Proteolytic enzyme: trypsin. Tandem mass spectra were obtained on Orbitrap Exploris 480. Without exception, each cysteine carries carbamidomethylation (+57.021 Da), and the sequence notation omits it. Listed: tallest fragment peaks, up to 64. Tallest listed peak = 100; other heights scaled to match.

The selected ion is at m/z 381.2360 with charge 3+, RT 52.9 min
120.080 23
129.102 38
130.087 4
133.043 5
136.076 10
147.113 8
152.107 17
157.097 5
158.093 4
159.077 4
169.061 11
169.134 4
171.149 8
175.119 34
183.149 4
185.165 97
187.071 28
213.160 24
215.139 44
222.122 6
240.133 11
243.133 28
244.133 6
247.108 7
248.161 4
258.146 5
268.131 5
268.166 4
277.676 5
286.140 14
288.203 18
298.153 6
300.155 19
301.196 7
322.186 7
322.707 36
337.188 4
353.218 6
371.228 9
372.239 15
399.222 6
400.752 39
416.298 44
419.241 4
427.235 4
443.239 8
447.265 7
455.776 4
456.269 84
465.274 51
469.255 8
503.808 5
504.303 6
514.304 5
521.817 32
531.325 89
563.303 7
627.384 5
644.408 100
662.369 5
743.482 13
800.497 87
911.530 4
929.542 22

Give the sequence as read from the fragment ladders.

Taking the precursor at m/z 381.2360 with its charge of 3+, we get a neutral mass of 1140.686 Da.

The y ions, taken from the C-terminus, build up from water plus a proton (19.018):
y1 175.119: +156.101 = R
y2 288.203: +113.084 = L/I
y3 416.298: +128.095 = K
y4 531.325: +115.027 = D
y5 644.408: +113.083 = L/I
y6 743.482: +99.074 = V
y7 800.497: +57.015 = G
y8 929.542: +129.045 = possibly E
Step from the last y ion to MH+: 212.15 = a gap that fits L/I + V (order open)

b series, N-terminal end first, starting from the mass of a proton (1.007):
b2 213.160: +212.153 = a gap that fits L/I + V (order open)
b ion 399.222: +186.062 = a gap that fits W, or A + D, or E + G (order open)

What the steps support is <212.153><129.045>GVLDKLR; they leave the rest open. I and L are not distinguished.

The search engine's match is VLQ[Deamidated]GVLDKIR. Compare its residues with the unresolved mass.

212.153: VL, 212.152 by calculation
129.045: Q[Deamidated], 129.043 by calculation
Whole peptide: calculated 1140.687 Da, measured 1140.686.

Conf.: very high
Fragment matches: int(GV-CO) = 129.10 | int(GV) = 157.10 | y1-NH3 = 158.09 | int(Q[Deamidated]G-CO) = 159.08 | y1 = 175.12 | a2 = 185.17 | int(Q[Deamidated]G) = 187.07 | b2 = 213.16 | int(LQ[Deamidated]-CO) = 215.14 | int(LQ[Deamidated]) = 243.13 | int(Q[Deamidated]GV) = 286.14 | y2 = 288.20 | int(LQ[Deamidated]G) = 300.16 | y5^2 = 322.71 | a4 = 371.23 | y6^2 = 372.24 | b4 = 399.22 | y7^2 = 400.75 | y3 = 416.30 | b8-NH3^2 = 419.24 | y8-H2O^2 = 456.27 | y8^2 = 465.27 | y9^2 = 521.82 | y4 = 531.33 | y5-NH3 = 627.38 | y5 = 644.41 | y6 = 743.48 | y7 = 800.50 | y8-H2O = 911.53 | y8 = 929.54